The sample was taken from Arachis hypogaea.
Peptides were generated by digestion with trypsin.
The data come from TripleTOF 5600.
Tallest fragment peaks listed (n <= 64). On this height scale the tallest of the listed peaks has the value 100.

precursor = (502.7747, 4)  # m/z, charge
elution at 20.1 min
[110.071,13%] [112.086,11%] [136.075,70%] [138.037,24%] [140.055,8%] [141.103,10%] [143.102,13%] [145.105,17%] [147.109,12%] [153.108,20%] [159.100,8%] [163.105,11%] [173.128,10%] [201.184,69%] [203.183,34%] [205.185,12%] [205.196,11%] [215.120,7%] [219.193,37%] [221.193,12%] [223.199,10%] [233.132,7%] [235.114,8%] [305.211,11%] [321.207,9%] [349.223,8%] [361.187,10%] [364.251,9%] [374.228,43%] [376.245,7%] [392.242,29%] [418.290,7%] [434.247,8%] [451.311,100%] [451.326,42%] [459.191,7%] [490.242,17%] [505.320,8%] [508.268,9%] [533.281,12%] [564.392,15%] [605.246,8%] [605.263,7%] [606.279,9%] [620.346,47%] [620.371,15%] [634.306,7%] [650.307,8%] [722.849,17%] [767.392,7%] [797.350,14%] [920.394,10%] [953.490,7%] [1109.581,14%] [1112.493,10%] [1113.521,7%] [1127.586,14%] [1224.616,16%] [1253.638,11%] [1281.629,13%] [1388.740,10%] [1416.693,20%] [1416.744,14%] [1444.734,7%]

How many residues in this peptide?
It has 12 residues.

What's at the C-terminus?
K (lysine).

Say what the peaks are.
451.311: y1 | 136.075: imm Y | 620.346: b3 | 392.242: b1 | 1416.693: a10 | 722.849: b10(2+) | 490.242: internal-FGER | 1224.616: b8 | 564.392: y2 | 1109.581: b7 | 1281.629: b9 | 1253.638: a9 | 305.211: intact tag | 112.086: imm R-NH3 | 1388.740: y9 | 364.251: a1 | 505.320: b2 | 1444.734: b10 | 953.490: b6 | 767.392: b4

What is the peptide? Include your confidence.
[iTRAQ8plex]-SLDFGERN[Deamidated]GYLK[iTRAQ8plex] (0.85) or [iTRAQ8plex]-SLDFGERNGYLK[iTRAQ8plex] via the M+1 peak (0.10)
The 1 Da shift has two readings: isotope or deamidation.

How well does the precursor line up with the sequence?
Theoretical m/z 502.7794; mass error -9.4 ppm.

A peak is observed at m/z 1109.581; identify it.
m/z 1109.581 is labelled b7, which refers to the first 7 residues (SLDFGER), charge 1+.

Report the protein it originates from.
BHLH domain-containing protein (Ahy_A07g037327, A0A445CIG2), residues 439 to 450 (shared; other genes: 2).

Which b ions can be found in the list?
b1, b2, b3, b4, b6, b7, b8, b9 and b10.